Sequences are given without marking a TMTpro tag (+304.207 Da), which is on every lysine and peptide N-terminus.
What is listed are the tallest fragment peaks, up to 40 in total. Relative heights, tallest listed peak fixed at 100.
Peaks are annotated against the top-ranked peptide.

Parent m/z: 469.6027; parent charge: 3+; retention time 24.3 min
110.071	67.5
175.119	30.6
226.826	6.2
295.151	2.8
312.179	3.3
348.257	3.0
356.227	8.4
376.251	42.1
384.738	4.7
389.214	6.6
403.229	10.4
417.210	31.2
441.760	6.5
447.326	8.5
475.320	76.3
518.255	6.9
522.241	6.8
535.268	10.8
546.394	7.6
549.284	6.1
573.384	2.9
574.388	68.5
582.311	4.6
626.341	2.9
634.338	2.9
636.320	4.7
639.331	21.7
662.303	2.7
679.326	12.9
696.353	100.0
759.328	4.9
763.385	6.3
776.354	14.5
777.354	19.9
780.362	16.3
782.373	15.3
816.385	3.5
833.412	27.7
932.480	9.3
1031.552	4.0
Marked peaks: 110.071 [imm(H)] | 175.119 [y1] | 295.151 [y2-NH3] | 312.179 [y2] | 348.257 [a1] | 356.227 [b4++] | 376.251 [b1] | 384.738 [b5++] | 417.210 [y8++] | 441.760 [b7++] | 447.326 [a2] | 475.320 [b2] | 546.394 [a3] | 574.388 [b3] | 582.311 [y5] | 639.331 [y6] | 679.326 [y7-NH3] | 696.353 [y7] | 816.385 [y8-NH3] | 833.412 [y8] | 932.480 [y9] | 1031.552 [y10]
Putative IDs:
#1 AVVHGGGVNHR, confident, 99%
Modified residues: only the fixed ones
Monoisotopic mass: 1405.7863 Da
Mass error: -0.0 ppm
Matched intensity: 79%
Backbone bonds with an ion: 9 of 10
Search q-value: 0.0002
From protein: Probable nicotinate-nucleotide pyrophosphorylase [carboxylating] (nadC, Q6MJL3)
Position in protein: 141-151
Protein's organism: Bdellovibrio bacteriovorus
Neutral mass: 1405.786 Da

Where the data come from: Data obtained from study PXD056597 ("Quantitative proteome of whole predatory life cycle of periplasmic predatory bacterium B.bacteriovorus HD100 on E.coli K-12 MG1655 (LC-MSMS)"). Taxon: Bdellovibrio bacteriovorus HD100. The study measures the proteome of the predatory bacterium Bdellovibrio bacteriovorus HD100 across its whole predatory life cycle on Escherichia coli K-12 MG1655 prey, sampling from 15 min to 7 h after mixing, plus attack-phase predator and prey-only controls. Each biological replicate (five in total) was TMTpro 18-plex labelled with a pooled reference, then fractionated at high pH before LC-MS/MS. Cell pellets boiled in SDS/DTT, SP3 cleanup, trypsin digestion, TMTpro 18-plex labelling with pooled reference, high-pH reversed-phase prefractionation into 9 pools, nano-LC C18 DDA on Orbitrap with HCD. Recorded for this sample: strain: HD100 and K-12 MG1655; material: cell pellet; genotype: wild type; medium: Ca/HEPES buffer. Cleaved with trypsin. Instrument = Orbitrap Fusion Lumos.